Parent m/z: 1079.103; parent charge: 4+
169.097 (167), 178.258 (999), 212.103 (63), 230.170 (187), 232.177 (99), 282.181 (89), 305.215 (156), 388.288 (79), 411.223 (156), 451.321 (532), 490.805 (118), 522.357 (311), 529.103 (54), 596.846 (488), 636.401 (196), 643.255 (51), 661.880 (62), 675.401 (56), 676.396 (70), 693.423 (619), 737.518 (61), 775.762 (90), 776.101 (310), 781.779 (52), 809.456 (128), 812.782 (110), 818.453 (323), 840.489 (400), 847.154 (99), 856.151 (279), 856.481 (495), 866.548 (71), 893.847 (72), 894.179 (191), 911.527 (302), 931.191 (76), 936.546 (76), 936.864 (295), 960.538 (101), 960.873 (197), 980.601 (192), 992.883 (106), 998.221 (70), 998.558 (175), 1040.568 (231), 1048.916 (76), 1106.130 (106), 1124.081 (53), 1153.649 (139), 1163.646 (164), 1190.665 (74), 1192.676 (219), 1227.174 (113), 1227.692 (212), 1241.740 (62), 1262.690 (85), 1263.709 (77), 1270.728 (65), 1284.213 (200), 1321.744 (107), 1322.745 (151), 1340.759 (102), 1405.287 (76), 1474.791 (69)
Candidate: (+304.21)-K(+304.21)ENPN(+0.98)ANK(+304.21)GTLEDQIIQANPALEAFGNAK(+304.21) (prob. 0.98)
Mods: a TMTpro tag on the N-terminus, a TMTpro tag on K1, deamidation on N5, a TMTpro tag on K8 and a TMTpro tag on K29 | Chemical formula: C165[13C]28H314N42[15N]8O59 | Calculated monoisotopic mass: 4312.3809 Da | Cleavages seen: 18 of 28
Marked peaks:
693.423 → y4
451.321 → y1
856.481 → b15+++ iso1
596.846 → b5++
840.489 → y5
818.453 → b14+++
522.357 → y2
911.527 → y6
856.151 → b15+++
1040.568 → y7
1192.676 → b5
636.401 → y3
980.601 → b3
894.179 → b16+++ iso1
998.558 → b19+++ iso1
169.097 → int(PA)
305.215 → tag ion
411.223 → int(PALE)
1322.745 → y10 iso1
1153.649 → y8
490.805 → b3++
1227.174 → b14++
1321.744 → y10
775.762 → b13+++
282.181 → int(PAL)
1263.709 → b6
893.847 → b16+++
866.548 → b2
998.221 → b19+++
676.396 → y4-NH3
212.103 → int(NP)
737.518 → b1

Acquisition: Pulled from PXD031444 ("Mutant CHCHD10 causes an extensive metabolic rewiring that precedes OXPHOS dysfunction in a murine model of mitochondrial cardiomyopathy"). Sample from Mus musculus. Recorded for this sample: material: heart. Proteins were proteolysed with trypsin. Precursors were fragmented using HCD; instrument: Orbitrap Fusion Lumos.